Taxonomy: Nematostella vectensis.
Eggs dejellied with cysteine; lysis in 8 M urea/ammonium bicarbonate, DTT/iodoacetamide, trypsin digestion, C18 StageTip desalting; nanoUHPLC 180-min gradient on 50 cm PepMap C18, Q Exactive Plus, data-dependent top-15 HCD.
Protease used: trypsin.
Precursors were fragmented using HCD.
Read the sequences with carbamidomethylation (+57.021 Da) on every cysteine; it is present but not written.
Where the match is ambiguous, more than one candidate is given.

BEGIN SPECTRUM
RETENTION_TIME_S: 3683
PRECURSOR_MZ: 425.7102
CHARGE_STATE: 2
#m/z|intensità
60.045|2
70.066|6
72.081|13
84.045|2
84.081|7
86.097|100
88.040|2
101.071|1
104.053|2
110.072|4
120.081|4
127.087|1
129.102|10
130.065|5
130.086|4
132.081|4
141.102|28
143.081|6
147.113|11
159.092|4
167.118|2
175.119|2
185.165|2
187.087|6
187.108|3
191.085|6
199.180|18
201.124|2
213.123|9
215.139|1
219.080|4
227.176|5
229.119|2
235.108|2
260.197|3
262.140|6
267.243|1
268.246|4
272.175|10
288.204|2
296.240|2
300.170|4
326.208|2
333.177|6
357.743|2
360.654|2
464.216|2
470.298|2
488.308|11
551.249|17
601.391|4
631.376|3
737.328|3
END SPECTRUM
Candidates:
* LWSMADK 99%
Elemental formula: C38H59N9O11S | Matched intensity: 55% | Source protein: Echinoderm microtubule-associated protein-like 6 (NEMVEDRAFT_v1g83511, A7RIZ6) | Protein's organism: Nematostella vectensis | Neutral mass: 849.406 Da | Order taken from the database: none
Marked peaks: L/I immonium at 86.097 | y5 at 551.249 | y1 at 147.113 | a2 at 272.175 | y1-H2O at 129.102 | K-NH3 immonium at 84.081 | y3 at 333.177 | internal-SM-CO at 191.085 | y2 at 262.140 | b2 at 300.170 | internal-SM at 219.080 | y1-NH3 at 130.086 | W immonium at 159.092 | y6 at 737.328 | M immonium at 104.053 | y6-NH3++ at 360.654 | D immonium at 88.040 | y4 at 464.216 | S immonium at 60.045